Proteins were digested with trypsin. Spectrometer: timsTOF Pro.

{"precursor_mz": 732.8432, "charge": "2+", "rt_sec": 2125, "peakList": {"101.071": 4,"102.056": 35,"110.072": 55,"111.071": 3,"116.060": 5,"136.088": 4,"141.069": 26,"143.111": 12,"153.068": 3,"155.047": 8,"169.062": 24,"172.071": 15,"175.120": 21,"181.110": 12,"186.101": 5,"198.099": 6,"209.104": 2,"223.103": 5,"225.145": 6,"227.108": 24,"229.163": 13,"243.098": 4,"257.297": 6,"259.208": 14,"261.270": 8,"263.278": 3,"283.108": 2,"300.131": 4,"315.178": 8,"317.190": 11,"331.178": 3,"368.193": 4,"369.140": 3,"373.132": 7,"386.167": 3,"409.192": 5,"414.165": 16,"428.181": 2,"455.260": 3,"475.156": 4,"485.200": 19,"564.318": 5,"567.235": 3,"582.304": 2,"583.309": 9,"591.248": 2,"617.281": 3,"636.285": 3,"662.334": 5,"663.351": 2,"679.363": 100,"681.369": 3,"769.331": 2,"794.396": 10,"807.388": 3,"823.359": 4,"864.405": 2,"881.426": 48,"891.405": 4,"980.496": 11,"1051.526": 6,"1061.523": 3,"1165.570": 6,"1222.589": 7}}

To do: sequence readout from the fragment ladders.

Given a precursor m/z of 732.8432 and a charge of 2+, the neutral mass equals 1463.672 Da.

y ladder, starting at 19.018 for water plus a proton, read from the C-terminus:
y1 175.120: +156.102 = R
y3 317.190: +142.070 = tentatively A + A
y5 582.304: +265.114 = tentatively H + Q, order unknown
y6 679.363: +97.059 = P
y7 794.396: +115.033 = D
y8 881.426: +87.030 = S
y9 980.496: +99.070 = V
y10 1051.526: +71.030 = A
y11 1165.570: +114.044 = N
y12 1222.589: +57.019 = G
Remaining mass between the last y ion and MH+: 242.09 = tentatively N + Q, order unknown

b ions: N-terminus first, starting mass one proton (1.007):
b2 243.098: +242.091 = tentatively N + Q, order unknown
b4 414.165: +171.067 = tentatively G + N, order unknown
b5 485.200: +71.035 = A

These steps get as far as (242.091 Da)GNAVSDP(265.114 Da)(142.070 Da)R, leaving the gaps open.

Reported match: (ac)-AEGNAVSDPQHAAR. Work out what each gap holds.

242.091: (ac)-AE, 242.090 by calculation
265.114: QH, 265.117 by calculation
142.070: AA, 142.074 by calculation
Its calculated mass is 1463.675 Da, and the precursor gives 1463.672.

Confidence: 99%
Ions assigned: 175.120 y1; 317.190 y3; 582.304 y5; 679.363 y6; 794.396 y7; 881.426 y8; 980.496 y9; 1051.526 y10; 1165.570 y11; 1222.589 y12; 243.098 b2; 414.165 b4; 485.200 b5; 662.334 y6-NH3; 864.405 y8-NH3; 567.235 b6-NH3; 386.167 a4; 172.071 internal GN; 181.110 internal HA-CO; 209.104 internal HA; 428.181 internal SDPQ; 101.071 imm Q; 102.056 imm E; 110.072 imm H